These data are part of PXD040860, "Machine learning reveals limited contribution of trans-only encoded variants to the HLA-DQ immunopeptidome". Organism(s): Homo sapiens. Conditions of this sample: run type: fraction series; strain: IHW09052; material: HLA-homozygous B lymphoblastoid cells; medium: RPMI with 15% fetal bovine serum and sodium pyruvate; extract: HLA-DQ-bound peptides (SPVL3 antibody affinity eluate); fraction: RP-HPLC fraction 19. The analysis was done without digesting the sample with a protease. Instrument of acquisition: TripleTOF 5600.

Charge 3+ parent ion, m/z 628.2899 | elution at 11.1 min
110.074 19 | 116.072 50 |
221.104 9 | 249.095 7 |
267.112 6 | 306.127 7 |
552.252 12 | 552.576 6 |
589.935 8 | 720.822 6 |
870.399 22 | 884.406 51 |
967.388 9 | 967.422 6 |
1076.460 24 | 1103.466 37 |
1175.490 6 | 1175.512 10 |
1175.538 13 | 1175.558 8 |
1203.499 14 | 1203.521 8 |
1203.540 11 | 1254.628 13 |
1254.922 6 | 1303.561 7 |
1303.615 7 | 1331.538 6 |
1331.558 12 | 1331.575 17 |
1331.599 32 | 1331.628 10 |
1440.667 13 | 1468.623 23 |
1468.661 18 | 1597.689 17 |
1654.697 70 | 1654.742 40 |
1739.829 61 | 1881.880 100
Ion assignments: 116.072 = y1 | 967.388 = b8 | 1203.521 = b10 | 1331.575 = b11 | 1468.623 = b12 | 1597.689 = b13 | 1654.697 = b14 | 884.406 = b15++ | 552.252 = y10-NH3++ | 110.074 = imm(H)
Call: GEEQRYTCHVQHEGLP
How sure: 90%
Calculated monoisotopic mass: 1881.8428 Da; Explained intensity: 35%; Precursor neutral mass: 1881.848 Da; Stretches of unproven order: G1-C8, H9-V10